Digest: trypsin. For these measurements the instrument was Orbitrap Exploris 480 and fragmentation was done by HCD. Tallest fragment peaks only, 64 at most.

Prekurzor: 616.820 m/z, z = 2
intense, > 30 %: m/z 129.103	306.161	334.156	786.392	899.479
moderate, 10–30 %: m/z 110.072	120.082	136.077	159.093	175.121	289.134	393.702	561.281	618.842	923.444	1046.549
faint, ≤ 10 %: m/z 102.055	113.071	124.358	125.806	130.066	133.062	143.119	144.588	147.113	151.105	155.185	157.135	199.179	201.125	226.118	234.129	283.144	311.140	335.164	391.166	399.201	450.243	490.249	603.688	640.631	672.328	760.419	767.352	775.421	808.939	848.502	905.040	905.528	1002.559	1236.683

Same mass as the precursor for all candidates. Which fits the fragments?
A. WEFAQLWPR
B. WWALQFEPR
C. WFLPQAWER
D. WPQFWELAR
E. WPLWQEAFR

Option C: WFLPQAWER.

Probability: 99%
Explained peaks:
102.055: immonium E
120.082: immonium F
159.093: immonium W
175.121: y(1)
226.118: internal PQ
306.161: a(2)
334.156: b(2)
393.702: y(6)^2
450.243: y(7)^2
490.249: y(3)
561.281: y(4)
786.392: y(6)
899.479: y(7)
1046.549: y(8)